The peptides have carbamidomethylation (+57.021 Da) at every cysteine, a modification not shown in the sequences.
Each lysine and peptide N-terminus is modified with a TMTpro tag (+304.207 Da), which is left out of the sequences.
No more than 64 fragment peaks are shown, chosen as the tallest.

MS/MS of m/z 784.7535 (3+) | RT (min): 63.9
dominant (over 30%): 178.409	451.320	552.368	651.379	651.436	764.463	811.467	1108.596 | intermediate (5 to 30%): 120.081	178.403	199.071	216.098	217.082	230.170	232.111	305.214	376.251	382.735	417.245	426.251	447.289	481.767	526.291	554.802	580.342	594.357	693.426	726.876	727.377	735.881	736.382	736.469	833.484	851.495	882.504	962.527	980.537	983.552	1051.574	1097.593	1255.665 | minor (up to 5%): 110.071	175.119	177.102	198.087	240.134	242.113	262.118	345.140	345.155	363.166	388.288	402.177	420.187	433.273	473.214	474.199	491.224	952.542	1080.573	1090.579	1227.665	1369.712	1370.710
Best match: AAFGLSEAGFNTACVTK
Conf.: 0.99
Not ruled out: -
Error: -2.3 ppm | Share of listed intensity explained: 72% | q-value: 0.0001 | Source protein: Succinate dehydrogenase [ubiquinone] flavoprotein subunit, mitochondrial (SDHA, P31040) | Precursor neutral mass: 2351.239 Da | Residues whose order the peaks leave open: none
Fragment annotation: 552.368 (y2) | 764.463 (b5) | 811.467 (y4) | 651.379 (b4) | 451.320 (y1) | 651.436 (y3) | 1108.596 (b9) | 980.537 (b7) | 1051.574 (b8) | 120.081 (F immonium) | 882.504 (y5) | 594.357 (b3) | 447.289 (b2) | 851.495 (b6) | 1255.665 (b10) | 216.098 (internal-NT) | 376.251 (b1) | 833.484 (b6-H2O) | 983.552 (y6) | 736.469 (a5) | 1097.593 (y7) | 962.527 (b7-H2O) | 199.071 (internal-SE-H2O) | 305.214 (whole tag) | 217.082 (internal-SE) | 1227.665 (a10) | 345.155 (internal-FNT-H2O) | 198.087 (internal-NT-H2O) | 345.140 (internal-SEAG) | 1370.710 (b11 isotope) | 262.118 (internal-FN) | 952.542 (a7) | 1080.573 (y7-NH3) | 1369.712 (b11) | 363.166 (internal-FNT) | 1090.579 (b9-H2O) | 420.187 (internal-GFNT)

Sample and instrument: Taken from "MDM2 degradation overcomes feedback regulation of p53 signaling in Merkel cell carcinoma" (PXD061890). Taxon: Homo sapiens. The study tests whether degrading MDM2 (KTX-049, KT-253) activates p53 more potently than inhibiting it (DS-3032) in Merkel cell carcinoma. In this dataset, virus-positive MCC cell lines MKL-1 and WaGa were treated in triplicate with DMSO, KTX-049 or DS-3032 for 1 or 24 h. Their proteomes were profiled by TMT multiplexing, with each run being one fraction of a cell-line plex. Proteins were digested with trypsin. The peptide ions were fragmented by HCD; the mass spectrometer was Orbitrap Fusion Lumos.